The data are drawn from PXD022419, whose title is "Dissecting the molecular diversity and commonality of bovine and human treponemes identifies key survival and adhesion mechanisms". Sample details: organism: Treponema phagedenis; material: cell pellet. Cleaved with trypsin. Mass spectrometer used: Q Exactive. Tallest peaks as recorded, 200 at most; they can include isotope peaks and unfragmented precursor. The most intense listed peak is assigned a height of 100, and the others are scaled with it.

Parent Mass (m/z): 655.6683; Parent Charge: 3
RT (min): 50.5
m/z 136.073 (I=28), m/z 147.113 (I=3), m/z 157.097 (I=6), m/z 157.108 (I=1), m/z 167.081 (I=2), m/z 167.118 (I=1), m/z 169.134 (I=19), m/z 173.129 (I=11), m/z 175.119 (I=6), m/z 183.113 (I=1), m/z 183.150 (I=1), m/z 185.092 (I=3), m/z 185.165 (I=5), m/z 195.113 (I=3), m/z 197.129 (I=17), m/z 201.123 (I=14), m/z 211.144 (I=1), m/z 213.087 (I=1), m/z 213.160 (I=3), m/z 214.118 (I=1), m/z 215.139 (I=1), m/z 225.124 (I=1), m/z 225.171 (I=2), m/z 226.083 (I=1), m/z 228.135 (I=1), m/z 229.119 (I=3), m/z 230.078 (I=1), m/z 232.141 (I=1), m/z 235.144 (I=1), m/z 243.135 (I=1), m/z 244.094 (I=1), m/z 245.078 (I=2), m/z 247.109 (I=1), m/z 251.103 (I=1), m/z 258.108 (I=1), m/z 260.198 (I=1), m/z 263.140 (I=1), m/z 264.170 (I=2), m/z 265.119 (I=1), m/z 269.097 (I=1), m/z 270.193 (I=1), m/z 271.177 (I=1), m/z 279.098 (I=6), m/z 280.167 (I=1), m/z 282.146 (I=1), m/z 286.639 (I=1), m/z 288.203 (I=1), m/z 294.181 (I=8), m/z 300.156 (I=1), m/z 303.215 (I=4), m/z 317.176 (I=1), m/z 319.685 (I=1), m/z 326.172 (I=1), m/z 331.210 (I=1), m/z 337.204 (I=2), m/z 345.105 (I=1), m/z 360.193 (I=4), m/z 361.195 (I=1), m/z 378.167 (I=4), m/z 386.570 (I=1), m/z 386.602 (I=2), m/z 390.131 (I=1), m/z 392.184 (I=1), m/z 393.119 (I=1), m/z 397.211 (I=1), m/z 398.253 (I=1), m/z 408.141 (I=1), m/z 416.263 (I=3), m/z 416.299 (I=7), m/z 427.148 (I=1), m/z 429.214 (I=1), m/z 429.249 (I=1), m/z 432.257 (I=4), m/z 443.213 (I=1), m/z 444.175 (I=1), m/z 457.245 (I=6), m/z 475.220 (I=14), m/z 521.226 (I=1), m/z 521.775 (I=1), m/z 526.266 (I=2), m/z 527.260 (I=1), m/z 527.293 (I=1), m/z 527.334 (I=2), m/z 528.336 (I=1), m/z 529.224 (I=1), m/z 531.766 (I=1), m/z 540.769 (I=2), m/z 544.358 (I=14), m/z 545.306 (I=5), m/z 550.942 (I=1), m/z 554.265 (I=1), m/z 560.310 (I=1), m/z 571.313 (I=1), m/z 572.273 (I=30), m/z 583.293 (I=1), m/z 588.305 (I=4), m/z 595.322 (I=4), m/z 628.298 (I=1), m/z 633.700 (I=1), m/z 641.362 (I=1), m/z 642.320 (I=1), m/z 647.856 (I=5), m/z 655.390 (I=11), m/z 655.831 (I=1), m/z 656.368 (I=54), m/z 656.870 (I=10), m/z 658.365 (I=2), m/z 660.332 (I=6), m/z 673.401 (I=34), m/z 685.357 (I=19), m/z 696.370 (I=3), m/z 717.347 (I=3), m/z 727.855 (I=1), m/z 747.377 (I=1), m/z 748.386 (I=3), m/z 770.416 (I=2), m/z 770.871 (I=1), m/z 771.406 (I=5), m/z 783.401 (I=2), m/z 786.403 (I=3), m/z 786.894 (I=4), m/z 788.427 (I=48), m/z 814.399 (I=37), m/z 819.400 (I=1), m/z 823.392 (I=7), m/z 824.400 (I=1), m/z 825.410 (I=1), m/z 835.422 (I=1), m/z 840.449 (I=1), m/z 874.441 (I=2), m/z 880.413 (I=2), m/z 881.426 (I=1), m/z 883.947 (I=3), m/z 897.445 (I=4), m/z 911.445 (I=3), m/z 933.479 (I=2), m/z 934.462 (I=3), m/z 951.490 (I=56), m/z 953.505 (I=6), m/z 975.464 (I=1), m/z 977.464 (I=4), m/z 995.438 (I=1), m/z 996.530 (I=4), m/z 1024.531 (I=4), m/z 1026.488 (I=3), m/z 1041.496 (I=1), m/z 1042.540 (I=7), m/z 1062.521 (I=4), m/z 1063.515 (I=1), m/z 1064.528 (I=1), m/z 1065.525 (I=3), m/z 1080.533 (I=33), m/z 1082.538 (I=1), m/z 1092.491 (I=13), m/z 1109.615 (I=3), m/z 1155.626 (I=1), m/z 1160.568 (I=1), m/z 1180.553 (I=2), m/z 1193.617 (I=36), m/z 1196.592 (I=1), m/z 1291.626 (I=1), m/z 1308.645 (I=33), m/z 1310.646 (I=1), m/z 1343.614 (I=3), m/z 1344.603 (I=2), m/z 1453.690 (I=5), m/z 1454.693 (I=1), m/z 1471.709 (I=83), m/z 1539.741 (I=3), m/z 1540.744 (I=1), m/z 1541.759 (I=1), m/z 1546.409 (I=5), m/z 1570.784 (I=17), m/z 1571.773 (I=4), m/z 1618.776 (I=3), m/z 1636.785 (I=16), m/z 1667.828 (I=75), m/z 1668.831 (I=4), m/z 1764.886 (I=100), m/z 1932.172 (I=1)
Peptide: ISPPVYDLEYDEQLRK [very high]
Elemental formula: C89H137N21O29 | Mass error: -3.1 ppm | Matched intensity: 68% | Cleavages seen: 14 of 15
Peak annotations: y1 = 147.11, y2 = 303.22, y3 = 416.30, y4 = 544.36, y5 = 673.40, y5²⁺ = 337.20, y6 = 788.43, y7 = 951.49, y8 = 1080.53, y8²⁺ = 540.77, y9 = 1193.62, y10 = 1308.65, y11 = 1471.71, y12 = 1570.78, y13 = 1667.83, y14 = 1764.89, b2 = 201.12, y4-NH3 = 527.33, y4-NH3²⁺ = 264.17, y6-H2O = 770.42, y6-NH3 = 771.41, y7-H2O = 933.48, y7-NH3 = 934.46, y8-H2O = 1062.52, y8-H2O²⁺ = 531.77, y9-H2O²⁺ = 588.31, y10-NH3 = 1291.63, y11-H2O = 1453.69, y13-H2O²⁺ = 825.41, b2-H2O = 183.11, b3-H2O = 280.17, a2 = 173.13, internal SP-CO = 157.10, internal SP-H2O = 167.08, internal PP-CO = 167.12, internal PV-CO = 169.13, internal SP = 185.09, internal PP = 195.11, internal PV = 197.13, internal LE-CO = 215.14, internal LE-H2O = 225.12, internal DL = 229.12, internal VY-CO = 235.14, internal LE = 243.14, internal DE = 245.08, internal YD-CO = 251.10, internal EQ = 258.11, internal VY = 263.14, internal LR = 270.19, internal YD = 279.10, internal SPP = 282.15, internal PPV = 294.18, internal PVY = 360.19, internal VYD = 378.17, internal EYD-H2O = 390.13, internal YDL = 392.18, internal QLR = 398.25, internal EYD = 408.14, internal PPVY = 457.25, internal PVYD = 475.22, internal YDLE = 521.23, internal EQLR = 527.29, internal PPVYD = 572.27, internal PPVYDL = 685.36, internal PVYDLE = 717.35, internal PVY isotope = 361.20, y4-NH3 isotope = 528.34, y11-H2O isotope = 1454.69, y13 isotope = 1668.83